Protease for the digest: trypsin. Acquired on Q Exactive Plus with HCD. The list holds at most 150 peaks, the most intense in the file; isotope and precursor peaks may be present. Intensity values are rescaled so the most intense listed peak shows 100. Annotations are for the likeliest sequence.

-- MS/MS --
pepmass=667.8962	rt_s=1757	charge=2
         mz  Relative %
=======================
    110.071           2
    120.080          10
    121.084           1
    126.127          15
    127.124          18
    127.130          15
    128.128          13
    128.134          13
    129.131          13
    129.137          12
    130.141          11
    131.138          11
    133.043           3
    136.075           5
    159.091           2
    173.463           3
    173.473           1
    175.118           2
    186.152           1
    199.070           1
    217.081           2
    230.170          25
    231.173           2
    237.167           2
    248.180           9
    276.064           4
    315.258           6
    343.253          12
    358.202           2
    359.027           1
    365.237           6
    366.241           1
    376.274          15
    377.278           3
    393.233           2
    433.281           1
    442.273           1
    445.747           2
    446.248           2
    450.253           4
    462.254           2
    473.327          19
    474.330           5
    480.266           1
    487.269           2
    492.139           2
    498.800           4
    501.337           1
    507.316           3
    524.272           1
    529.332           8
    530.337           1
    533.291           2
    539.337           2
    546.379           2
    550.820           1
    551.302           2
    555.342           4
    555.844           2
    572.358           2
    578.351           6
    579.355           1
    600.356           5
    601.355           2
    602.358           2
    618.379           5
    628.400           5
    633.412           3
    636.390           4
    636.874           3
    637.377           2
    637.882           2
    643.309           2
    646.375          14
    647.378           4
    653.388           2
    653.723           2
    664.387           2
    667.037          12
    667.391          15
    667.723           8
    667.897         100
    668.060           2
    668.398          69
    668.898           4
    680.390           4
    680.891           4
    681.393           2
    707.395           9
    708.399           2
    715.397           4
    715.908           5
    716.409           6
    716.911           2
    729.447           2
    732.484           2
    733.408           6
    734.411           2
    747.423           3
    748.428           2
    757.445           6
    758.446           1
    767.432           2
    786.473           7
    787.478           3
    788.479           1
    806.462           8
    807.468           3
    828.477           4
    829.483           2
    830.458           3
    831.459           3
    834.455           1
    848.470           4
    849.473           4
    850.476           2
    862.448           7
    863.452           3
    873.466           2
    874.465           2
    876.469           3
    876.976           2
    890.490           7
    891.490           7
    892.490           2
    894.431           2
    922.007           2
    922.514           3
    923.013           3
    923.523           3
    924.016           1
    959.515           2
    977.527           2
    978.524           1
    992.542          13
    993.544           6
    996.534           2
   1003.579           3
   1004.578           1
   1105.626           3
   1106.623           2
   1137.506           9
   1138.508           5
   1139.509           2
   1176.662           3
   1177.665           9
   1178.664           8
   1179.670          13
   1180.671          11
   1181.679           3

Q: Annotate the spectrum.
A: 126.127 [reporter ion], 127.124 [reporter ion], 127.130 [reporter ion], 128.128 [reporter ion], 128.134 [reporter ion], 129.131 [reporter ion], 129.137 [reporter ion], 130.141 [reporter ion], 131.138 [reporter ion], 159.091 [W immonium], 230.170 [cleaved tag], 231.173 [cleaved tag M+1], 315.258 [a1], 343.253 [b1], 376.274 [y1], 377.278 [y1 M+1], 501.337 [a2], 507.316 [y2], 529.332 [b2], 530.337 [b2 M+1], 578.351 [y3], 579.355 [y3 M+1], 628.400 [b3], 667.897 [precursor 2+], 668.398 [precursor 2+ M+1], 668.898 [precursor 2+ M+2], 707.395 [y4], 708.399 [y4 M+1], 729.447 [a4], 757.445 [b4], 758.446 [b4 M+1], 806.462 [y5], 807.468 [y5 M+1], 828.477 [b5], 829.483 [b5 M+1], 959.515 [b6], 992.542 [y6], 993.544 [y6 M+1]

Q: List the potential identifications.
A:
1. [+229.1629]-LWVEAMK[+229.1629] (confidence 99%)

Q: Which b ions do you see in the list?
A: b1, b2, b3, b4, b5 and b6.

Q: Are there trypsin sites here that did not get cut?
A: None present.

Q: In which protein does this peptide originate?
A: Pre-mRNA splicing factor prp1-like protein (CTHT_0051060, G0SDA3, Chaetomium thermophilum), residues 354 to 360.